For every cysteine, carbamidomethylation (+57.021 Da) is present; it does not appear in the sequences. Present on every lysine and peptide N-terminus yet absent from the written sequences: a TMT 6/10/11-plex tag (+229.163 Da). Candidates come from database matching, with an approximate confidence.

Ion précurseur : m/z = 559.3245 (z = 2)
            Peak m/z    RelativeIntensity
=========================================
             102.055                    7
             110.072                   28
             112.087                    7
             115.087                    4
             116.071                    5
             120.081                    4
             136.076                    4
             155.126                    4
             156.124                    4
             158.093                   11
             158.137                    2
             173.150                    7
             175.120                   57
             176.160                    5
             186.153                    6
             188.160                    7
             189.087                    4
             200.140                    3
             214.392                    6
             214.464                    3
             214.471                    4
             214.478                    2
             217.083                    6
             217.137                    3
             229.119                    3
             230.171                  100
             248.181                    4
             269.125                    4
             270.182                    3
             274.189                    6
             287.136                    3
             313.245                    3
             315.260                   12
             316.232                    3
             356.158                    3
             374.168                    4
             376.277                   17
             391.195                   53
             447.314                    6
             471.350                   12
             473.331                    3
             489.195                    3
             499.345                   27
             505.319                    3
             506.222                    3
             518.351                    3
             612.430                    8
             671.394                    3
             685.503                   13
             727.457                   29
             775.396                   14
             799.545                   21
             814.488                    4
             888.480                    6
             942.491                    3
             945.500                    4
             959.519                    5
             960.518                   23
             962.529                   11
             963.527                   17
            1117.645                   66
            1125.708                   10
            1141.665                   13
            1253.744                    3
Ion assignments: 175.120 y1 +R, 391.195 y3 +SE, 506.222 y4 +D, 775.396 y7 +GVI, 499.345 b3 +LGV, 612.430 b4 +I, 727.457 b5 +D, 814.488 b6 +S, 158.093 y1-NH3, 287.136 y2-NH3, 374.168 y3-NH3, 489.195 y4-NH3, 315.260 a1, 471.350 a3, 1117.645 parent, 270.182 int. GVI, 102.055 imm. E, 112.087 imm. R-NH3, 230.171 tag ion
Proposed peptide: LGVIDSER - 99%
Modifications: only the fixed ones; Chemical formula: C45[13C]4H85N12[15N]O16; Calculated monoisotopic mass: 1116.6342 Da; Share of listed intensity explained: 59%; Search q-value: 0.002; Protein: Lysine-specific demethylase 5B (KDM5B, Q9UGL1); Protein positions: 672-679; Species: Homo sapiens; Observed mass: 1116.634 Da

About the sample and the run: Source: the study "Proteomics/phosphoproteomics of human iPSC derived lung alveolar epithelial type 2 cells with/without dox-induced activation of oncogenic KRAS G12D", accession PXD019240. The material is from Homo sapiens. Proteins were subjected to digestion with trypsin. Acquisition was done on Q Exactive HF-X. Charge deconvolution was applied to those fragments whose charge was readable.